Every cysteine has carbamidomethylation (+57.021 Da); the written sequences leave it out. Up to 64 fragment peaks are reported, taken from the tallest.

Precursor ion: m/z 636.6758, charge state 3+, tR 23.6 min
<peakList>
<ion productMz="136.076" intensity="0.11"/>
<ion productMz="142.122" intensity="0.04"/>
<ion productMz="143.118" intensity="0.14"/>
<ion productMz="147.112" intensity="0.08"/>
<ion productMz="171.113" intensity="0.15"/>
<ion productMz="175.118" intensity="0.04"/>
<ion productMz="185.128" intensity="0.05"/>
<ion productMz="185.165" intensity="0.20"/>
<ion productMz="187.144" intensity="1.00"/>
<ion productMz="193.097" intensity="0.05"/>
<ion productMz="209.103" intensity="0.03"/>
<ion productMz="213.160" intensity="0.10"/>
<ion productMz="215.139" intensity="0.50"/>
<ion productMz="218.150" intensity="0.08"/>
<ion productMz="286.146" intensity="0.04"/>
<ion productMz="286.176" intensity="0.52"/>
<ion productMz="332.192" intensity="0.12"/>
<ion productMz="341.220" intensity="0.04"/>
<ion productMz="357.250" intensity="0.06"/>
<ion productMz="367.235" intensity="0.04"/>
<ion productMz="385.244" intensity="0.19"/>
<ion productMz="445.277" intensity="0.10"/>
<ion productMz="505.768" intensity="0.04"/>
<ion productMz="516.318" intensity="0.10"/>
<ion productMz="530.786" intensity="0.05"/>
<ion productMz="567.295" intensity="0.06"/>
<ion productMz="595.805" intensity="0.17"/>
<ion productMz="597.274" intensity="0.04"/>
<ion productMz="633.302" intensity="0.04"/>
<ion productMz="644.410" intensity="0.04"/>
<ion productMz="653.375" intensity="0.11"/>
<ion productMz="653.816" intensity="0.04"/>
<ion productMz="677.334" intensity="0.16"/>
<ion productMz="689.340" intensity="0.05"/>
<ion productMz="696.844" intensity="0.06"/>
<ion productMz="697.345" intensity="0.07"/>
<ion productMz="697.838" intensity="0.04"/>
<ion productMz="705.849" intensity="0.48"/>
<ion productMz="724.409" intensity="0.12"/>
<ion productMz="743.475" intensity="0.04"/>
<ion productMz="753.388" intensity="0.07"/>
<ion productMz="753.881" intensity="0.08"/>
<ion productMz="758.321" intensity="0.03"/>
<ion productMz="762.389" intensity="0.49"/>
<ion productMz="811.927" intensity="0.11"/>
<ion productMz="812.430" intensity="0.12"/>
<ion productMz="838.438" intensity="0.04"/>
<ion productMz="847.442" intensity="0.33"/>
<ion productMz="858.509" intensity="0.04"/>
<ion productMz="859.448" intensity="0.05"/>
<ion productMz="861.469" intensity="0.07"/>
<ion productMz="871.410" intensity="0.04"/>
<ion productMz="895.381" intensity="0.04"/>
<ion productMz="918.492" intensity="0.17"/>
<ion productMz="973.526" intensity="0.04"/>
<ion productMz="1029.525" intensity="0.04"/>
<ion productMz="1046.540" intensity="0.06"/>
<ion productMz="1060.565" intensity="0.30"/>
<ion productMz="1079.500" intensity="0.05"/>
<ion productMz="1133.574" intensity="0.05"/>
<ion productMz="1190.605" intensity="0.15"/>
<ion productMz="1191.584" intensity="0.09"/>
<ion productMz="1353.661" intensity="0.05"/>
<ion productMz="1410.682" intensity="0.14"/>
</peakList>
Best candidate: TIAVIGYGSQGHAHALNAK
Posterior probability: 0.99
Other candidates: none in contention
Formula: C84H134N26O25
Precursor error: +2.2 ppm
From protein: Ketol-acid reductoisomerase (NADP(+)) (ilvC, B0MCX7)
Position in protein: 24-42
Organism: Anaerostipes caccae
Residues whose order the peaks leave open: T1-I2
Fragment annotation: 187.144: a_2; 286.176: b_3; 215.139: b_2; 762.389: y_15(2+); 705.849: y_14(2+); 847.442: y_17(2+); 185.165: internal-VI-CO; 385.244: b_4; 918.492: y_9; 595.805: y_12(2+); 677.334: y_13(2+); 1190.605: y_12; 171.113: internal-AV; 143.118: internal-AV-CO; 1410.682: y_14; 332.192: y_3; 724.409: y_7; 812.430: y_16(2+) isotope; 653.375: y_6; 136.076: immonium Y; 811.927: y_16(2+); 213.160: internal-VI; 445.277: y_4; 516.318: y_5; 753.881: y_15-NH3(2+); 218.150: y_2; 147.112: y_1; 861.469: y_8; 753.388: y_15-H2O(2+); 357.250: a_4; 1046.540: y_10; 567.295: y_11(2+); 1133.574: y_11; 1353.661: y_13; 185.128: internal-IA; 838.438: y_17-H2O(2+); 341.220: internal-AVIG; 1029.525: b_11-H2O; 367.235: b_4-H2O; 209.103: internal-HA

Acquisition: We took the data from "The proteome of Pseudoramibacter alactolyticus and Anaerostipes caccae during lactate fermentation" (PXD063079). Species in the dataset: Anaerostipes caccae and Pseudoramibacter alactolyticus. Sample details: material: cells; time: mid-exponential phase. Proteins were proteolysed with trypsin. Mass spectrometer: Q Exactive. Fragmentation method: HCD.